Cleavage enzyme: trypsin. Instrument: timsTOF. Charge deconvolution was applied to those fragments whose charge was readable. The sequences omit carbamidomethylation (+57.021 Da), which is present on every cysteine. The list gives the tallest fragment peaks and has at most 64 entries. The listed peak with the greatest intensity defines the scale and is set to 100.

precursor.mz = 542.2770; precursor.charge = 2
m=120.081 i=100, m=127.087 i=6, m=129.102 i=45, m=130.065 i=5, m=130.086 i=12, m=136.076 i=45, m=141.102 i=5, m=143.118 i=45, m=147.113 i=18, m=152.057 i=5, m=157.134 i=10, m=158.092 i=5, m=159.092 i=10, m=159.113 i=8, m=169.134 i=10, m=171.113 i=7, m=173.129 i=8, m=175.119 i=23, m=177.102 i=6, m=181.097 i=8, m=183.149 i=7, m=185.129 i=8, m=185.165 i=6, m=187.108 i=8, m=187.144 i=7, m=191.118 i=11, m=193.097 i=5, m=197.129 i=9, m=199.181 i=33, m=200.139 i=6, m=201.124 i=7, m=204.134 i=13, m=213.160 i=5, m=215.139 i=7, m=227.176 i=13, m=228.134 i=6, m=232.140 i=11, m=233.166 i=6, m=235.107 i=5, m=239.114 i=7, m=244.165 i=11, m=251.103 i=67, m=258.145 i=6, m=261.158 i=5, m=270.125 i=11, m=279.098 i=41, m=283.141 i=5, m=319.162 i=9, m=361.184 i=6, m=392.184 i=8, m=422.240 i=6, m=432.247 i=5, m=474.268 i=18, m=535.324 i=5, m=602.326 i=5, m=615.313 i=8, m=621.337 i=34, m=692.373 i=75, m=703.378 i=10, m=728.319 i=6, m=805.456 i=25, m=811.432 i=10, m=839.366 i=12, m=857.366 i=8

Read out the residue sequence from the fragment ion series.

The precursor appears at m/z 542.2770 with charge 2+; its neutral mass is 1082.539 Da.

Reading the y ions from the C-terminus, with water plus a proton (19.018) as the start:
y1 175.119: +156.101 = R
y2 232.140: +57.021 = G
y3 361.184: +129.044 = E
y4 474.268: +113.084 = L/I
y5 621.337: +147.069 = F
y6 692.373: +71.036 = A
y7 805.456: +113.083 = L/I
MH+ minus the last y ion: 278.09 = a gap that fits D + Y, or F + M, or M + M(+15.99) (order open)

b fragments, read from the N-terminus, starting with one proton (1.007):
b2 279.098: +278.091 = a gap that fits D + Y, or F + M, or M + M(+15.99) (order open)
b3 392.184: +113.086 = L/I

Result: {278.091}LAFLEGR, incomplete where a mass is shown. L is written for L/I.

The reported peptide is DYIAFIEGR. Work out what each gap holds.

- DY: calculated 278.090, observed 278.091
Peptide mass: 1082.540 Da (calculated).

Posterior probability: 0.99
Labelled peaks:
  120.081 Imm-F
  136.076 Imm-Y
  157.134 internal IA-CO
  158.092 y1-NH3
  175.119 y1
  185.129 internal IA
  232.140 y2
  233.166 internal FI-CO
  251.103 a2
  261.158 internal FI
  279.098 b2
  361.184 y3
  392.184 b3
  474.268 y4
  621.337 y5
  692.373 y6
  805.456 y7